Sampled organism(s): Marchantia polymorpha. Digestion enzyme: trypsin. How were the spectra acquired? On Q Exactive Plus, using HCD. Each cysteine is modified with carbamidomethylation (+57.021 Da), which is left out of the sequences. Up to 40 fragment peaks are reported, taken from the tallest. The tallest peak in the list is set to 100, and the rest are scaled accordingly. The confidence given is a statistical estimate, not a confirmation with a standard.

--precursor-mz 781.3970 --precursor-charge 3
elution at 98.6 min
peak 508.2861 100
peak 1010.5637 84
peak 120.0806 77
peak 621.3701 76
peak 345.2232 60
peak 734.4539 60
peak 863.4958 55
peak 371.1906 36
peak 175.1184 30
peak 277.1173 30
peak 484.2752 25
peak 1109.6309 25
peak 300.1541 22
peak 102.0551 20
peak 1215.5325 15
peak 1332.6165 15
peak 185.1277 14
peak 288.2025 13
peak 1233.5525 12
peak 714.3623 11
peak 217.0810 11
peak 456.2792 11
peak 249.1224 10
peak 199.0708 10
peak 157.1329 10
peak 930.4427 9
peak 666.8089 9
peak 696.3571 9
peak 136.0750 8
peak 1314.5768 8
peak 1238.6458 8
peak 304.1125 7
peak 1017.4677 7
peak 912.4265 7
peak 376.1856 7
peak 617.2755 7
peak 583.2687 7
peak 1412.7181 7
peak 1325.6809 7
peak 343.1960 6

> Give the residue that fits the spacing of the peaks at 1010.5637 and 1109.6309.
They sit 99.0672 apart, and that matches valine (V) (residue mass 99.0684).

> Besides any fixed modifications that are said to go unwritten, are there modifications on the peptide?
No.

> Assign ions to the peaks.
ion	m/z
E immonium	102.0551
F immonium	120.0806
Y immonium	136.0750
a2	157.1329
y1	175.1184
b2	185.1277
int ES-H2O	199.0708
int ES	217.0810
int FE-CO	249.1224
int FE	277.1173
y2	288.2025
b3	300.1541
int SES	304.1125
a4	343.1960
y3	345.2232
b4	371.1906
int EVF	376.1856
a5	456.2792
b5	484.2752
y4	508.2861
y5	621.3701
b7-H2O	696.3571
b7	714.3623
y6	734.4539
y7	863.4958
b9-H2O	912.4265
b9	930.4427
y8	1010.5637
b10	1017.4677
y9	1109.6309
b12-H2O	1215.5325
b12	1233.5525
b13	1332.6165

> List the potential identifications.
LADAITESESSEVFELLYGLR (confident)

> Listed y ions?
y1, y2, y3, y4, y5, y6, y7, y8 and y9.

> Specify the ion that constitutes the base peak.
m/z 508.2861: y4, the last 4 residues (YGLR), charge 1+.